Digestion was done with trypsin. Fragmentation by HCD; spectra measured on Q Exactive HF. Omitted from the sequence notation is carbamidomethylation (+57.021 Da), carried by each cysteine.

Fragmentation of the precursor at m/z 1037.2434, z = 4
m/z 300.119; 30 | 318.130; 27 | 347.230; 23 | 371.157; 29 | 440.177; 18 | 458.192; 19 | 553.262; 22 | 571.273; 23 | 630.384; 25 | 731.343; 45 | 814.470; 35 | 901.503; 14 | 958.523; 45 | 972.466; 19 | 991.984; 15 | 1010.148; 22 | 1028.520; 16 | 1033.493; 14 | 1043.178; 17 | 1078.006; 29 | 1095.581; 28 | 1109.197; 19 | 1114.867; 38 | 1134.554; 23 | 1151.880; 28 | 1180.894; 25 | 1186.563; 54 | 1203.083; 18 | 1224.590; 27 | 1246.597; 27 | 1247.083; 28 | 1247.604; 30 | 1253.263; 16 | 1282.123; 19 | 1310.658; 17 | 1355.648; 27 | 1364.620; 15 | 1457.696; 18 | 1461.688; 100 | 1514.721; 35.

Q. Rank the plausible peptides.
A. TESASLSQSQVNGFFASHLGDQTWQESQHGSPSPSVISK (0.99)

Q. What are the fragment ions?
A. 300.119 -> b3-H2O | 318.130 -> b3 | 347.230 -> y3 | 371.157 -> b4-H2O | 458.192 -> b5-H2O | 571.273 -> b6-H2O | 630.384 -> y6 | 814.470 -> y8 | 901.503 -> y9 | 958.523 -> y10 | 991.984 -> y18²⁺ | 1010.148 -> y28³⁺ | 1043.178 -> y29³⁺ | 1078.006 -> y20²⁺ | 1095.581 -> y11 | 1114.867 -> y31³⁺ | 1134.554 -> y21²⁺ | 1186.563 -> y33³⁺ | 1203.083 -> y22²⁺ | 1246.597 -> y23²⁺ | 1253.263 -> y35³⁺ | 1282.123 -> y24²⁺ | 1355.648 -> y25²⁺ | 1457.696 -> y27²⁺ | 1514.721 -> y28²⁺

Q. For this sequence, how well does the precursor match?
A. Theoretical m/z = 1037.2413, thus error = +2.0 ppm.

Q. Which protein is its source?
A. Tyrosine-protein phosphatase non-receptor type 13 (PTPN13, Q12923), residues 1251 to 1289.

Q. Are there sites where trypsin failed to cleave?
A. Zero.